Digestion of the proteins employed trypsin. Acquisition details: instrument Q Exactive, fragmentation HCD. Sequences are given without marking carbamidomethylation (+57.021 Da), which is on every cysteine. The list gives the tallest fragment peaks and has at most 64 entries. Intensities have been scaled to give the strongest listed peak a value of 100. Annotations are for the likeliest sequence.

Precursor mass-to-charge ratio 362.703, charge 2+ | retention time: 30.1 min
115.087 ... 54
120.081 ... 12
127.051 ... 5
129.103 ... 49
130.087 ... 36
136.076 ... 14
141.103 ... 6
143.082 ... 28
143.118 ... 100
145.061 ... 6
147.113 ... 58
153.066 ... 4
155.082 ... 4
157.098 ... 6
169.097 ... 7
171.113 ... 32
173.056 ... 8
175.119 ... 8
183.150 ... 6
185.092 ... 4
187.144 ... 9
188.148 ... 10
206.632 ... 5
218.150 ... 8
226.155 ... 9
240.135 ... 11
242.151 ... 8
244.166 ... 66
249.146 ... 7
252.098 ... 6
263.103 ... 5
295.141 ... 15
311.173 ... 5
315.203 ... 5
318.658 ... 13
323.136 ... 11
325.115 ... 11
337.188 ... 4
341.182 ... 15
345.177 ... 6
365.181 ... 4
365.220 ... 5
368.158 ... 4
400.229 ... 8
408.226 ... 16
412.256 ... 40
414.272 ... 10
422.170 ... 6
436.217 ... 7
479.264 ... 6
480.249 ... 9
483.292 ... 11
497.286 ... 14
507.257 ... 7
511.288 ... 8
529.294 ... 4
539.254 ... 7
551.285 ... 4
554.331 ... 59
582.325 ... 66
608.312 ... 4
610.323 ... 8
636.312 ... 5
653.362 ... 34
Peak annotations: 147.11 (y1) | 414.27 (y4) | 511.29 (y5) | 582.33 (y6) | 653.36 (y7) | 143.08 (b2) | 368.16 (b5) | 129.10 (y1-H2O) | 130.09 (y1-NH3) | 115.09 (a2) | 252.10 (int(D(-18.01)GP)) | 323.14 (int(AD(-18.01)GP)) | 365.18 (int(D(-18.01)GPL))
Candidates, best first:
#1 AAAD(-18.01)GPLK [85%]
Formula: C32H53N9O10
Theoretical neutral mass: 723.3915 Da
Intensity explained: 36%
Cleavages seen: 6 of 7
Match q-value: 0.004
Species: Gallus gallus